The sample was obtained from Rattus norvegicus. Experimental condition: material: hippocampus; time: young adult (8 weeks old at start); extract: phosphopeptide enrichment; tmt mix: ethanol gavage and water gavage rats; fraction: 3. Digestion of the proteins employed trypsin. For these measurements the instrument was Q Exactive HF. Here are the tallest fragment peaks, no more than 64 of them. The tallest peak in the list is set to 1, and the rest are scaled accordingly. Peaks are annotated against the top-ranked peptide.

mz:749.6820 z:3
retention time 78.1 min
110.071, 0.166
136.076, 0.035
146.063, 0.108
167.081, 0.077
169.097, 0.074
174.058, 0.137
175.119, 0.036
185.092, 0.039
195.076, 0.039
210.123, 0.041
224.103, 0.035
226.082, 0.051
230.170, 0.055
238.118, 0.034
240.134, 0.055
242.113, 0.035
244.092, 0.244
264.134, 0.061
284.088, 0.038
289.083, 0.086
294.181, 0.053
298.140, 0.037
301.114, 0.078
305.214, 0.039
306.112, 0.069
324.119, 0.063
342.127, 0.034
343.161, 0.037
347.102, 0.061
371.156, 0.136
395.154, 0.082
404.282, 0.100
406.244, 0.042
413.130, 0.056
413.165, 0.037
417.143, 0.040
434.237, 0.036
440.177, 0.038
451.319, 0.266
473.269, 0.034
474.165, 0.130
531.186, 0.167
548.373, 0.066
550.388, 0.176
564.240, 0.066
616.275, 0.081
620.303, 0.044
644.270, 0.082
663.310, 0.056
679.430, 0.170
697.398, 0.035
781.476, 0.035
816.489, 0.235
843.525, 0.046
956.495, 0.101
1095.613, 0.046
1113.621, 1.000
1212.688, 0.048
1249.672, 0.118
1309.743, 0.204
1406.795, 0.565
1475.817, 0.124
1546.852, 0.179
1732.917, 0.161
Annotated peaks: y(1) +K[TMTpro] = 451.319, y(2) +V = 550.388, y(3) +E = 679.430, y(4) +H = 816.489, y(5)++ +E = 473.269, y(7) +PA = 1113.621, y(8) +V = 1212.688, y(9) +P = 1309.743, y(10) +P = 1406.795, b(1) +[Acetyl]-M = 174.058, b(2) +D = 289.083, b(3) +Q = 417.143, b(4) +G = 474.165, y(7)-H2O = 1095.613, y(11)-H3PO4 = 1475.817, y(12)-H3PO4 = 1546.852, y(14)-H3PO4 = 1732.917, a(1) = 146.063, int(PA) = 169.097, int(DQ) = 244.092, int(PPV) = 294.181, int(PAE) = 298.140, int(DQG) = 301.114, int(PAEHE) = 564.240, int(PAEHEV) = 663.310, imm. H = 110.071, cleaved tag = 305.214
Likeliest peptide: [Acetyl]-MDQGEAS[Phospho]PPVPAEHEVK[TMTpro]
P(correct): 99%
Chemical formula: C87[13C]7H149N22[15N]2O35PS | Mass error: -0.4 ppm | Matched intensity: 67% | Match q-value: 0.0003 | Source protein: Rho guanine nucleotide exchange factor 10 (Arhgef10, A6IWD5) | Organism: Rattus norvegicus | Precursor neutral mass: 2246.024 Da | Residues the ladder does not order: E5-S7, P11-A12